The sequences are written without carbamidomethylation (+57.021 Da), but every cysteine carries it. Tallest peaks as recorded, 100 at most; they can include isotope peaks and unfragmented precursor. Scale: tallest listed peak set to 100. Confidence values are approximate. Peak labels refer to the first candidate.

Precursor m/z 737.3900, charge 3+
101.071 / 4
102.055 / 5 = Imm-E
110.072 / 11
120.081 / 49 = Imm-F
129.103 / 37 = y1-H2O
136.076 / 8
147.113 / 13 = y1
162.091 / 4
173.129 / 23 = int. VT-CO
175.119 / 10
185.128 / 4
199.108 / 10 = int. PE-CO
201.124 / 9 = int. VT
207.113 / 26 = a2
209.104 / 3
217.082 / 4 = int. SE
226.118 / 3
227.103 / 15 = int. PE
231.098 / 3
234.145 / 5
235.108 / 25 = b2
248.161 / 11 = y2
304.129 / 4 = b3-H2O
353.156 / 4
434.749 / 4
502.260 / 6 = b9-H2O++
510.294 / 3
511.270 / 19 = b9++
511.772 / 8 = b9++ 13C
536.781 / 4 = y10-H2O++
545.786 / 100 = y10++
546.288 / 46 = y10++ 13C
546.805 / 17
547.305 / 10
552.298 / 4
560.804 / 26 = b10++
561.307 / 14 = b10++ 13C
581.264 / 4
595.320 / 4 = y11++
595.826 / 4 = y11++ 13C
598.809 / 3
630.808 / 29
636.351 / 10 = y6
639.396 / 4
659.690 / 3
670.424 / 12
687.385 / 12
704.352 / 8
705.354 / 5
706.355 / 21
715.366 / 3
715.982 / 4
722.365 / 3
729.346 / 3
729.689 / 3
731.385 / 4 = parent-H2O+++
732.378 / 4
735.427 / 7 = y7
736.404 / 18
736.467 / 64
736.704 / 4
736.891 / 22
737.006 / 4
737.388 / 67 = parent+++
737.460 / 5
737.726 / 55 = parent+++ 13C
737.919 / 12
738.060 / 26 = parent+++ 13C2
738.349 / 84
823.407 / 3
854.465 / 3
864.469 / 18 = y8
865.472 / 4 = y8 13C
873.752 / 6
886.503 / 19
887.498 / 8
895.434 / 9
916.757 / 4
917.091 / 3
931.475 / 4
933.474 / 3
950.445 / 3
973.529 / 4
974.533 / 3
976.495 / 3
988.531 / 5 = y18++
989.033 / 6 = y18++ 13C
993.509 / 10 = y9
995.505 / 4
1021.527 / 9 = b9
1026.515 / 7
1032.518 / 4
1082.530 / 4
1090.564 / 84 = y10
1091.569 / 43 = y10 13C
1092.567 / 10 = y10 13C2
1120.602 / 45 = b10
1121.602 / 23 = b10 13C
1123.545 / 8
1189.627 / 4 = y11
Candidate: FSSESKNKLVPEEVTSTVTK
Confidence: firm
Calculated mass: 2209.1478 Da; Mass error: +0.2 ppm; Intensity explained: 62%; Backbone bonds with an ion: 9 of 19; From protein: Centromere protein C (CENPC, Q03188); Measured neutral mass: 2209.148 Da

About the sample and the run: This sample is of Homo sapiens origin. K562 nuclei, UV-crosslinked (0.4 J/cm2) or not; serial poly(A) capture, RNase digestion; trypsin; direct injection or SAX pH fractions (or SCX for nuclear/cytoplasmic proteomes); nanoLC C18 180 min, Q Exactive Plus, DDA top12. Sample details: strain: K562; material: nuclear fraction; extract: total protein; method: nanoLC-MS/MS Q Exactive Plus, data-dependent. Proteins were cut into peptides with trypsin. MS2 fragmentation method: HCD.